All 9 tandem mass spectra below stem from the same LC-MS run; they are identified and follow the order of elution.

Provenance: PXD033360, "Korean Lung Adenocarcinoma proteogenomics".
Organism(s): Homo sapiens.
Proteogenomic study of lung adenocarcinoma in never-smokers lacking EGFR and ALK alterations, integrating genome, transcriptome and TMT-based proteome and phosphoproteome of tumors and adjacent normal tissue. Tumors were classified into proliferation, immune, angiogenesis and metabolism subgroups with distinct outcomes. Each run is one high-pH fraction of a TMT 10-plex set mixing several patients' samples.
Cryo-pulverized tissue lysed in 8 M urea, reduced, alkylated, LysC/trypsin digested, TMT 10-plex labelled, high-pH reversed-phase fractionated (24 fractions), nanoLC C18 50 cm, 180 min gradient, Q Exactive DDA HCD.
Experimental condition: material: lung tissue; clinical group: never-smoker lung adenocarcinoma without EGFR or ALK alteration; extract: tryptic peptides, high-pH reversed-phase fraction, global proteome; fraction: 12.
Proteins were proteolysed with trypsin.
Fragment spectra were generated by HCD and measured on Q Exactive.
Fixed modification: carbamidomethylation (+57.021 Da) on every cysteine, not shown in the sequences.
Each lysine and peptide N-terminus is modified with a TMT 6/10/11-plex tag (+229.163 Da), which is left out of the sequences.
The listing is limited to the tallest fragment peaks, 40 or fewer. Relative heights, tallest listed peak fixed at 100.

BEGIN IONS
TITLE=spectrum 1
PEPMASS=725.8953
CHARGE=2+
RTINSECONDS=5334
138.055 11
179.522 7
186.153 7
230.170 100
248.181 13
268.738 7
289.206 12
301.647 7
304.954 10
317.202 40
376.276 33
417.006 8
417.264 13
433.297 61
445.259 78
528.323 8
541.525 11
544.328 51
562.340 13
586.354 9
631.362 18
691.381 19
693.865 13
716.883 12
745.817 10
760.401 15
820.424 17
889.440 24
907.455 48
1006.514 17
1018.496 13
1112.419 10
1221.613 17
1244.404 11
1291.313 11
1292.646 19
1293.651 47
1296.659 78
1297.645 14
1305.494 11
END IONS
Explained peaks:
230.170,intact tag
289.206,a1
317.202,b1
376.276,y1
417.264,a2
433.297,y2
445.259,b2
544.328,b3
562.340,y3
631.362,b4
691.381,y4
716.883,precursor-18^2+
760.401,b5
820.424,y5
889.440,b6
907.455,y6
1006.514,y7
1018.496,b7
Putative peptide: SQVSEEEGK
Conf.: near certain
PTMs: only the fixed ones
Backbone bonds with an ion: 8 of 8
Protein match: Protein 4.1 (EPB41, P11171)
Protein positions: 92-100
Taxon: Homo sapiens

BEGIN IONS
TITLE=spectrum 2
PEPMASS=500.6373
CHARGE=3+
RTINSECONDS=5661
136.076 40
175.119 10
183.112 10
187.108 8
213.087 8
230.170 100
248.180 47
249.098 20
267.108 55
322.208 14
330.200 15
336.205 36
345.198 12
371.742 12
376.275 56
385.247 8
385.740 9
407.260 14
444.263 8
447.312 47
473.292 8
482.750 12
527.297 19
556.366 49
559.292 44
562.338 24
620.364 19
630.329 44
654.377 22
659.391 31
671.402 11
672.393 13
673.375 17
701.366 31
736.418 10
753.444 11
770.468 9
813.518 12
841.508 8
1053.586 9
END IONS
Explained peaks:
230.170,intact tag
330.200,y4^2+
336.205,b4^2+
376.275,y1
385.740,b5^2+
447.312,y2
527.297,b8^2+
562.338,y3
654.377,b4-17
659.391,y4
671.402,b4
753.444,b5-17
770.468,b5
813.518,a6
841.508,b6
1053.586,b8
Putative peptide: VRGEVAPDAK
Conf.: near certain
PTMs: only the fixed ones
Backbone bonds with an ion: 6 of 9
Protein match: Galectin-1 (LGALS1, P09382)
Protein positions: 20-29
Taxon: Homo sapiens

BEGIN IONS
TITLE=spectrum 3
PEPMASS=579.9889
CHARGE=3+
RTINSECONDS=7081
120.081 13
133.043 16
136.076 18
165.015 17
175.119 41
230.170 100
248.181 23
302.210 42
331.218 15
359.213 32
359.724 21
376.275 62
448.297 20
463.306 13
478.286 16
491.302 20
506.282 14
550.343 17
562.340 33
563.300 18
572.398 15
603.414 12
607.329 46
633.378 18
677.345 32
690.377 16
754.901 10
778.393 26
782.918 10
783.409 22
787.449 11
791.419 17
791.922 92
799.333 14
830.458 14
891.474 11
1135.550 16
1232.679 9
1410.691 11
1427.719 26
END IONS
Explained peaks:
120.081,immonium F
175.119,y1
230.170,intact tag
302.210,y3^2+
331.218,a1
359.213,b1
359.724,y4^2+
478.286,a2
506.282,b2
563.300,b3
603.414,y3
677.345,b4
690.377,y10^2+
778.393,b5
830.458,y5-17
891.474,b6
1135.550,b8
1232.679,y9
Putative peptide: EFGNTLEDKAR
Conf.: near certain
PTMs: only the fixed ones
Backbone bonds with an ion: 9 of 10
Protein match: Apolipoprotein C-I (APOC1, P02654)
Protein positions: 39-49
Taxon: Homo sapiens

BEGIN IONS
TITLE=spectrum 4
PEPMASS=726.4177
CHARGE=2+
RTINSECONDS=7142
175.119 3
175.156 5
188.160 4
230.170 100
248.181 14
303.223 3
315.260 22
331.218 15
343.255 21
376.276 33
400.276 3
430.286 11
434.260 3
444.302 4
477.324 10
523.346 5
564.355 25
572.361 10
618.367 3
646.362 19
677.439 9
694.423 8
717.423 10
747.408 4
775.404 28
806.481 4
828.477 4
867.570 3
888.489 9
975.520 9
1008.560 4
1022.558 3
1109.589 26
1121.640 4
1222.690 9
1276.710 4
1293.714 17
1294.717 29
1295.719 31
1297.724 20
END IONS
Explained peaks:
230.170,intact tag
315.260,a1
343.255,b1
376.276,y1
430.286,b2
477.324,y2
564.355,y3
618.367,a4
646.362,b4
677.439,y4
717.423,precursor-18^2+
747.408,a5
775.404,b5
806.481,y5
888.489,b6
975.520,b7
1022.558,y7
1109.589,y8
Putative peptide: ISSEEISTK
Conf.: very likely
PTMs: only the fixed ones
Backbone bonds with an ion: 7 of 8
Protein match: Dystonin (DST, Q03001)
Protein positions: 1476-1484
Taxon: Homo sapiens

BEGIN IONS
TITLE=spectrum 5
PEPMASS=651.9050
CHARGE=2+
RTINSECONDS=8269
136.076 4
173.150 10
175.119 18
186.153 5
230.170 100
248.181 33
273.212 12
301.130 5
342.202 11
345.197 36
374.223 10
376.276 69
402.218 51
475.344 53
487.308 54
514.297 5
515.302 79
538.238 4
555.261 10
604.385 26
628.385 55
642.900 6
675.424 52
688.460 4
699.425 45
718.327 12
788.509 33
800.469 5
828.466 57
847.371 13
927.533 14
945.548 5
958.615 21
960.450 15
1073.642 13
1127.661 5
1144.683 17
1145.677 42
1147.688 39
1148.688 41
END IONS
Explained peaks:
230.170,intact tag
345.197,b1
374.223,a2
376.276,y1
402.218,b2
487.308,a3
515.302,b3
604.385,y3
628.385,b4
642.900,precursor-18^2+
675.424,y4
699.425,b5
788.509,y5
927.533,b7
958.615,y7
Putative peptide: DGIIADIK
Conf.: near certain
PTMs: only the fixed ones
Backbone bonds with an ion: 6 of 7
Protein match: SH3 domain-binding protein 5 (SH3BP5, O60239)
Protein positions: 443-450
Taxon: Homo sapiens

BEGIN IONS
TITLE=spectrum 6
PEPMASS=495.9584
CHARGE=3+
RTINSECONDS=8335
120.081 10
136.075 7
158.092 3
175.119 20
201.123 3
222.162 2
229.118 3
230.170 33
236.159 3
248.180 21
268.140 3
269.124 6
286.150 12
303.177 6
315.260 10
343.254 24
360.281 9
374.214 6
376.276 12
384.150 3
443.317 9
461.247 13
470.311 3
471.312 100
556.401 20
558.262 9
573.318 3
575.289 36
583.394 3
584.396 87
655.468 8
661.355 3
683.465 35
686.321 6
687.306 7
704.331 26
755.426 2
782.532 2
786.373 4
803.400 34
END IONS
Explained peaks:
158.092,y1-17
175.119,y1
201.123,int. VE-28
229.118,int. VE
230.170,intact tag
286.150,y2-17
303.177,y2
315.260,a1
343.254,b1
374.214,y3
443.317,a2
461.247,y4
471.312,b2
556.401,a3
558.262,y5-17
575.289,y5
584.396,b3
655.468,a4
683.465,b4
686.321,y6-18
687.306,y6-17
704.331,y6
782.532,b5
786.373,y7-17
803.400,y7
Putative peptide: LQLVVENSAQR
Conf.: near certain
PTMs: only the fixed ones
Backbone bonds with an ion: 10 of 10
Protein match: Coiled-coil domain-containing protein 22 (CCDC22, O60826)
Protein positions: 403-413
Taxon: Homo sapiens

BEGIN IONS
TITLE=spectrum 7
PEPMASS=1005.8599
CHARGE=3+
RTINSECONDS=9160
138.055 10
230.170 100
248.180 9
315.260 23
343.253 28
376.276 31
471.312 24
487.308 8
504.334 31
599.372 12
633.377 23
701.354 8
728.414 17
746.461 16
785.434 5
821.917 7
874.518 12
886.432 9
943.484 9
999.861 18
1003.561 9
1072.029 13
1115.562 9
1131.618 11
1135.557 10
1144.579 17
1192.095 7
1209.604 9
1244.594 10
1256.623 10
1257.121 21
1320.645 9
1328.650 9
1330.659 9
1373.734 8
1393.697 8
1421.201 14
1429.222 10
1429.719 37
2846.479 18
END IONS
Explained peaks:
230.170,intact tag
315.260,a1
343.253,b1
376.276,y1
471.312,b2
487.308,y2-17
504.334,y2
599.372,b3
633.377,y3
728.414,b4
746.461,y4
785.434,b5
821.917,b12^2+
874.518,y5
886.432,b13^2+
999.861,precursor-18^3+
1003.561,y6
1131.618,y7
1135.557,b17^2+
1144.579,y17^2+
1192.095,b18^2+
1244.594,b9
1256.623,b19^2+
1257.121,b19^2+ isotope
1320.645,b20^2+
1328.650,y20-17^2+
1373.734,y9
Putative peptide: LQQEGSENERIEELQEQLEQK
Conf.: near certain
PTMs: only the fixed ones
Backbone bonds with an ion: 15 of 20
Protein match: Protein Hook homolog 1 (HOOK1, Q9UJC3)
Protein positions: 479-499
Taxon: Homo sapiens

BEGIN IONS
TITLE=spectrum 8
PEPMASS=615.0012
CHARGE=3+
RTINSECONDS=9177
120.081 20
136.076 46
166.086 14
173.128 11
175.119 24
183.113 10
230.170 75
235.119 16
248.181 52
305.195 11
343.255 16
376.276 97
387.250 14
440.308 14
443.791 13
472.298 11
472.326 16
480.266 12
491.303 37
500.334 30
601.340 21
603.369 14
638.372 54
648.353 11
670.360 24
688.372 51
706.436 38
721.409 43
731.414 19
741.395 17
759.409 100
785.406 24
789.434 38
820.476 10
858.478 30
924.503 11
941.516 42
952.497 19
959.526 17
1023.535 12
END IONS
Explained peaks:
120.081,immonium F
230.170,intact tag
343.255,b1
376.276,y1
472.298,b2
491.303,y2
601.340,b3
638.372,y3
670.360,b4-18
688.372,b4
721.409,y4-64
731.414,a5
741.395,b5-18
759.409,b5
785.406,y4
820.476,y5-64
858.478,b6
941.516,b7-18
959.526,b7
Putative peptide: LEESAVTVM[+15.9949]FDK
Conf.: near certain
PTMs: oxidation on M9
Backbone bonds with an ion: 11 of 11
Protein match: Methionine adenosyltransferase 2 subunit beta (MAT2B, Q9NZL9)
Protein positions: 192-203
Taxon: Homo sapiens

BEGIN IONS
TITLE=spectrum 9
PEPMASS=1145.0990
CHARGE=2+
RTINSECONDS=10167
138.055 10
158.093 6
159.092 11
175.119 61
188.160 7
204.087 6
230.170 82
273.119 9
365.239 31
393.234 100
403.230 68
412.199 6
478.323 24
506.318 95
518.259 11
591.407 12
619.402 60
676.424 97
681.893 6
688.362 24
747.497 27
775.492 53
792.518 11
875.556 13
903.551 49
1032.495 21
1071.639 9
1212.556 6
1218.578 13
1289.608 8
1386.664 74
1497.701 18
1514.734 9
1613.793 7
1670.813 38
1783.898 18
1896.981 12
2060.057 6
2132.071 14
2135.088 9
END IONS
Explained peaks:
158.093,y1-17
159.092,immonium W
175.119,y1
230.170,intact tag
273.119,y2-17
365.239,a1
393.234,b1
403.230,y3
412.199,int. PAWG
478.323,a2
506.318,b2
518.259,y4
591.407,a3
619.402,b3
676.424,b4
688.362,y6
747.497,a5
775.492,b5
875.556,a6
903.551,b6
1032.495,y10
1071.639,b8
1218.578,y11
1289.608,y12
1386.664,y13
1497.701,y14-17
1514.734,y14
1613.793,y15
1670.813,y16
1783.898,y17
1896.981,y18
Putative peptide: YLLGVQPAWGSAEAVDIDR
Conf.: very likely
PTMs: only the fixed ones
Backbone bonds with an ion: 13 of 18
Protein match: Mitochondrial-processing peptidase subunit alpha (PMPCA, Q10713)
Protein positions: 270-288
Taxon: Homo sapiens